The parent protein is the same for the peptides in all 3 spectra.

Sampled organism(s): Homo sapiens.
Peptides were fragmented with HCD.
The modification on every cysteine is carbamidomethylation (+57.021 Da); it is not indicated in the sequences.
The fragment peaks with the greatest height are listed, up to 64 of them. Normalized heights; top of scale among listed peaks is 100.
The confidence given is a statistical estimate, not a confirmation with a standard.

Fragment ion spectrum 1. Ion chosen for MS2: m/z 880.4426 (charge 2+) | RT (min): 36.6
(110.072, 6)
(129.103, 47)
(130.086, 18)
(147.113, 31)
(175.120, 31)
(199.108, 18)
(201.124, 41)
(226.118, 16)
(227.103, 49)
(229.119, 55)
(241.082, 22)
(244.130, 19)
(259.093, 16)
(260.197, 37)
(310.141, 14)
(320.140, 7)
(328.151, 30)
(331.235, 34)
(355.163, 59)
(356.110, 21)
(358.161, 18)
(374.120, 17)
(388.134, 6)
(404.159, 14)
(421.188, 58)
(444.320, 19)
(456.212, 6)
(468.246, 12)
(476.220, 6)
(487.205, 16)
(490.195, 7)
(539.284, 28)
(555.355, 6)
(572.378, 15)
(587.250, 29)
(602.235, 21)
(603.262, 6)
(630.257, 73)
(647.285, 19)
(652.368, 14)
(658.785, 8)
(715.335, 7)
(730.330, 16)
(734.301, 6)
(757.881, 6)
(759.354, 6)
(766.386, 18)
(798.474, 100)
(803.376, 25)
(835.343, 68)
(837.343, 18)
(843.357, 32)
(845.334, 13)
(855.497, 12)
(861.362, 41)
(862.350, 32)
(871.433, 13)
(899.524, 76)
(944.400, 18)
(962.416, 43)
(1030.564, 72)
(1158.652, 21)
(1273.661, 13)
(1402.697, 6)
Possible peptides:
- VEEEDKMTPEQLAIK [firm]
Fragment matches: 129.103 y1-H2O+, 130.086 y1-NH3+, 147.113 y1+, 199.108 int(TP), 201.124 a2+, 227.103 int(PE), 229.119 b2+, 241.082 int(EE-H2O), 244.130 int(DK), 259.093 int(EE), 260.197 y2+, 310.141 int(TPE-H2O), 328.151 int(TPE), 331.235 y3+, 355.163 int(PEQ), 356.110 int(EED-H2O), 358.161 b3+, 374.120 int(EED), 388.134 int(EEE), 444.320 y4+, 456.212 int(TPEQ), 468.246 int(PEQL), 476.220 int(DKMT), 487.205 b4+, 539.284 int(PEQLA), 555.355 y5-NH3+, 572.378 y5+, 602.235 b5+, 652.368 int(PEQLAI), 658.785 b11++, 715.335 b12++, 730.330 b6+, 757.881 y13-NH3++, 766.386 y13++, 798.474 y7+, 843.357 b7-H2O+, 861.362 b7+, 871.433 parent-H2O++, 899.524 y8+, 944.400 b8-H2O+, 962.416 b8+, 1030.564 y9+, 1158.652 y10+

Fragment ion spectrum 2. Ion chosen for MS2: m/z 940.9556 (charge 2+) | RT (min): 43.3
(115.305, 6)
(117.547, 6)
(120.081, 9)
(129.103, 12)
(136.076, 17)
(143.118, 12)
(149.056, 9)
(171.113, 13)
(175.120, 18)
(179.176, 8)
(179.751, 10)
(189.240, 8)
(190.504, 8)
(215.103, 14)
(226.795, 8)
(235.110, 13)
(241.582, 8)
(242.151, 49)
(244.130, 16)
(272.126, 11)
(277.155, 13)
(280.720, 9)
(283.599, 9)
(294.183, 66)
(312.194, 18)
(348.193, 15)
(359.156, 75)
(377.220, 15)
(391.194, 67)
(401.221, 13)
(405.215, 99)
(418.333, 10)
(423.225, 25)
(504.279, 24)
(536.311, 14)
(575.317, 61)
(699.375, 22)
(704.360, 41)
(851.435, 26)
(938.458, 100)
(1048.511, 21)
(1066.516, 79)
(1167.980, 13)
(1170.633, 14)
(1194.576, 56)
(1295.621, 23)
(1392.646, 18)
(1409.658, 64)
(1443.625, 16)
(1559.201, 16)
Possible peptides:
- SGVDINTQQSFEALSER [firm]
Fragment matches: 120.081 Imm-F, 175.120 y1+, 215.103 int(VD), 235.110 int(SF), 244.130 b3+, 272.126 int(GVD), 359.156 b4+, 391.194 y3+, 504.279 y4+, 575.317 y5+, 704.360 y6+, 851.435 y7+, 938.458 y8+, 1048.511 y9-H2O+, 1066.516 y9+, 1194.576 y10+, 1295.621 y11+, 1392.646 y12-NH3+, 1409.658 y12+

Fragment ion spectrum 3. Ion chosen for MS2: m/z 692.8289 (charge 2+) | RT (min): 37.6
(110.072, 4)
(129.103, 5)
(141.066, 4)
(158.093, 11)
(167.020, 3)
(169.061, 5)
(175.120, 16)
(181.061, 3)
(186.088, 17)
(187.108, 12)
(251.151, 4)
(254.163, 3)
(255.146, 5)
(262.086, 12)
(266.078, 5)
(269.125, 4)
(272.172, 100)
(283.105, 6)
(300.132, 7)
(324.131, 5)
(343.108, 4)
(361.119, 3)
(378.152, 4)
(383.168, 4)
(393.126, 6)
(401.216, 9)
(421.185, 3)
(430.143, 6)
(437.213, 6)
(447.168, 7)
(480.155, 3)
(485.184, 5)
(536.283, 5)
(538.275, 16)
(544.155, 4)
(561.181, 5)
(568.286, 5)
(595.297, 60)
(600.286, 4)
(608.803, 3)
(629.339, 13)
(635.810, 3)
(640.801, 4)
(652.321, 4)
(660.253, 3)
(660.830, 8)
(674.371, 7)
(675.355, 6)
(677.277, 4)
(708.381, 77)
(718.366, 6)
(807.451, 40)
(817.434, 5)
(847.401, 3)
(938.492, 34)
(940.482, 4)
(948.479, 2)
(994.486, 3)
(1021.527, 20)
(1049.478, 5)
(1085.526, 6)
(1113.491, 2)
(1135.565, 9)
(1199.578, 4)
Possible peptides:
- NANM[+15.9949]MVLGHEPR [firm]
Fragment matches: 110.072 Imm-H, 158.093 a2+, 169.061 b2-NH3+, 175.120 y1+, 186.088 b2+, 254.163 y2-H2O+, 255.146 y2-NH3+, 262.086 int(NM[+15.9949]), 272.172 y2+, 283.105 b3-NH3+, 300.132 b3+, 324.131 int(GHE), 378.152 int(M[+15.9949]MV), 383.168 b4-CH4SO+, 393.126 int(NM[+15.9949]M), 401.216 y3+, 421.185 int(GHEP), 430.143 b4-NH3+, 437.213 int(LGHE), 447.168 b4+, 538.275 y4+, 561.181 b5-NH3+, 568.286 y10-CH4SO++, 595.297 y5+, 600.286 y10++, 635.810 y11++, 660.253 b6-NH3+, 660.830 parent-CH4SO++, 677.277 b6+, 708.381 y6+, 807.451 y7+, 938.492 y8+, 1021.527 y9-CH4SO+, 1085.526 y9+, 1113.491 b10+, 1135.565 y10-CH4SO+, 1199.578 y10+

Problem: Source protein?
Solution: 26S proteasome non-ATPase regulatory subunit 14 (PSMD14, O00487).

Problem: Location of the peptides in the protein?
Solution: SGVDINTQQSFEALSER (123-139), NANMMVLGHEPR (164-175), VEEEDKMTPEQLAIK (259-273).

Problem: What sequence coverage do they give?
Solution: The coverage comes to 44 of 310 residues, or 14%.